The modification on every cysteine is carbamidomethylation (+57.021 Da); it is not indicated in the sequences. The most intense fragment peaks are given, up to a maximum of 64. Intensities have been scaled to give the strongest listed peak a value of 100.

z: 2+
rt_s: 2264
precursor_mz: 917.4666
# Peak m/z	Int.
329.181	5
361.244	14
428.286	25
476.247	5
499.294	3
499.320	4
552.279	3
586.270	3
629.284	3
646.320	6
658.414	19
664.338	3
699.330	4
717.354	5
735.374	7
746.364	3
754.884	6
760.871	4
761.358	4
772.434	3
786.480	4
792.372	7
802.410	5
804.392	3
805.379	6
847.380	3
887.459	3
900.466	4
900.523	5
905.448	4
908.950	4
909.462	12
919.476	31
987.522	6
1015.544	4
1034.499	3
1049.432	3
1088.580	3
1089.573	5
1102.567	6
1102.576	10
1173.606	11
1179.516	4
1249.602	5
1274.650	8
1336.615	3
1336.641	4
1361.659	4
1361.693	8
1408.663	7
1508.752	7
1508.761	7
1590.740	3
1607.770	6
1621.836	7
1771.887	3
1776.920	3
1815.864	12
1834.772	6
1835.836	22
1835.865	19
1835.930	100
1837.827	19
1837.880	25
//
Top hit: ILSNASCTTNCLAPLAK (0.90)
Modified residues: only the fixed ones
Molecular formula: C76H132N22O26S2
Monoisotopic mass: 1832.9125 Da
Backbone bonds with an ion: 8 of 16
Protein: Glyceraldehyde-3-phosphate dehydrogenase (gap, A0A3M7L5I1)
Taxon: Chryseobacterium nematophagum
Assigned peaks:
428.286 y(4)
499.320 y(5)
772.434 y(7)
987.522 y(9)
1088.580 y(10)
760.871 y(14)²⁺
1607.770 y(15)
804.392 y(15)²⁺
499.294 b(5)
746.364 b(7)
1590.740 y(15)-NH3
908.950 p-NH3²⁺

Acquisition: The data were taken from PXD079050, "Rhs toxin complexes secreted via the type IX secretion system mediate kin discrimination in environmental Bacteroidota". The biological material was derived from Chryseobacterium nematophagum. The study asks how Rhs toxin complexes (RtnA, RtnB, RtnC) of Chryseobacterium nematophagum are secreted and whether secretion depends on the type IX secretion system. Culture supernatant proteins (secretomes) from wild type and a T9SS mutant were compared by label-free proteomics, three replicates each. Recorded for this sample: material: culture supernatant (secreted proteins); time: overnight culture; extract: TCA precipitation. The digestion used trypsin. Instrument = timsTOF HT.